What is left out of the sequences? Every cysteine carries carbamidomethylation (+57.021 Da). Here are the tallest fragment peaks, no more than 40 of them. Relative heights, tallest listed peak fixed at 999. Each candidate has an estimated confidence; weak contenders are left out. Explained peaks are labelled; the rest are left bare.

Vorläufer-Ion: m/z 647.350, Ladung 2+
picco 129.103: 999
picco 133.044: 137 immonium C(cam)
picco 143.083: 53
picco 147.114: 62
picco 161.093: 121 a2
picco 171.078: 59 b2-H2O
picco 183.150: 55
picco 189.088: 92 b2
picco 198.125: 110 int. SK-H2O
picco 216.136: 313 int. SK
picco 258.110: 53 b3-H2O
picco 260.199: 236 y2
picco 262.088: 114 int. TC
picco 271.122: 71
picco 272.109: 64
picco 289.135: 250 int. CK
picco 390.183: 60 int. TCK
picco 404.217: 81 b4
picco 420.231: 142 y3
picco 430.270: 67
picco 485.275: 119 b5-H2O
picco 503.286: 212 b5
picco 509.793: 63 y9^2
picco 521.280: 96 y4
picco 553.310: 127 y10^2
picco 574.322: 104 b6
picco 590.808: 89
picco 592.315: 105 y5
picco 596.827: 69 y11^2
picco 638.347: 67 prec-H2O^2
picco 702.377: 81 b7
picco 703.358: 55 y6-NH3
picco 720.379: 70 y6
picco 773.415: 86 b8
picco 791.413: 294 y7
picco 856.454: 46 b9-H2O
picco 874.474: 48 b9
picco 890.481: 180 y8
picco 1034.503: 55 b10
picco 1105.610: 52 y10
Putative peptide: TSSKVAQATCKL 99%
Molecular formula: C53H96N16O19S
Calculated monoisotopic mass: 1292.6758 Da
Backbone bonds with an ion: 10 of 11
Source protein: Hydroxymethylglutaryl-CoA lyase, mitochondrial (HMGCL, P35914)
Position in protein: 314-325
Observed mass: 1292.685 Da

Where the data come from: This one is from Homo sapiens. Sample conditions: method: Q Exactive, LC-MS/MS. Ions fragmented via HCD.